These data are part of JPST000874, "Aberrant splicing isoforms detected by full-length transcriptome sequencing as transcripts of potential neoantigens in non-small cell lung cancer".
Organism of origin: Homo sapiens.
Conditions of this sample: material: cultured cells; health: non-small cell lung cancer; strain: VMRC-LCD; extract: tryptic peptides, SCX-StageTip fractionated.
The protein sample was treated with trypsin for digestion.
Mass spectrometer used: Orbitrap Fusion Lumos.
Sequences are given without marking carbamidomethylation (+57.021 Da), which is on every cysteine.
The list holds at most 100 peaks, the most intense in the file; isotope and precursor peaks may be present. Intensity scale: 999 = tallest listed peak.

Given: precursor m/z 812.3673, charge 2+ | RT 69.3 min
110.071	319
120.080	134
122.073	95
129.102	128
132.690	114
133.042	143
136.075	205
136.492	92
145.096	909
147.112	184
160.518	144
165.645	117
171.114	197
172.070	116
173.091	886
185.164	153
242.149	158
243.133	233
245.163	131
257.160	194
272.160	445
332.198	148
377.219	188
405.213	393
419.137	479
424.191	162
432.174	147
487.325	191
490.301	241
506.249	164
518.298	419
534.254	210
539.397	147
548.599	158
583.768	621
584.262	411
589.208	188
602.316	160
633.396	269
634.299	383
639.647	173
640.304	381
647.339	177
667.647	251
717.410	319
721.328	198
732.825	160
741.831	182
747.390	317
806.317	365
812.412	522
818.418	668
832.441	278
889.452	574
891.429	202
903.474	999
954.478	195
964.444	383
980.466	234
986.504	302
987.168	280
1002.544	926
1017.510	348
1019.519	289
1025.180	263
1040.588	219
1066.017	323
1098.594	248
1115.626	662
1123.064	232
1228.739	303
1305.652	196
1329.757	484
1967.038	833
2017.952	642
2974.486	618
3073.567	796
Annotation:
| m/z | ion |
|---|---|
| 506.249 | y4 |
| 634.299 | y5 +Q |
| 747.390 | y6 +L |
| 818.418 | y7 +A |
| 889.452 | y8 +A |
| 1017.510 | y9 +Q |
| 419.137 | b3 +(pyro)-QFC |
| 806.317 | b7 |
| 589.208 | b5-18 |
| 120.080 | imm. F |
| 133.042 | imm. C(cam) |
Candidate sequences:
* (pyro)-QFCSTQAALQAMER, 0.90
Modifications: cyclisation to pyroglutamate on the N-terminus | Elemental formula: C67H106N20O23S2 | Calculated monoisotopic mass: 1622.7181 Da | Precursor error: +1.2 ppm | Intensity explained: 15% | Protein's organism: Homo sapiens | Observed mass: 1622.720 Da | Order not fixed by the main ion series: Q1-C3, S4-T5, A11-R14